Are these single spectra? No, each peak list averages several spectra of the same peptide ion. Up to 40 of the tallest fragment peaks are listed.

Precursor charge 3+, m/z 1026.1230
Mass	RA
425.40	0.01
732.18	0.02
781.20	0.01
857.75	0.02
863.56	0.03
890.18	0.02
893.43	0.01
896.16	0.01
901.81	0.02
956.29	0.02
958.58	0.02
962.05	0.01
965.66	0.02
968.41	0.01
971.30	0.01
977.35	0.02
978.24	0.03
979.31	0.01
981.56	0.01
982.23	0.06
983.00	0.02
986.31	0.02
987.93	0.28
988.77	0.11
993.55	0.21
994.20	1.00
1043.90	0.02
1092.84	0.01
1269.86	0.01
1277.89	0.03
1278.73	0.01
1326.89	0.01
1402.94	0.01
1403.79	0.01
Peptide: IYDEEQDDKHKDNFHNKNS(+79.97)VDLHR (90%)
Intensity explained: 11%
Matched peaks:
parent-H3PO4^3	993.55
b21-H3PO4^2	1277.89

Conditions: The origin of the sample is Plasmodium falciparum. Fragmentation technique: CID. Fragment tolerance: 0.5 m/z.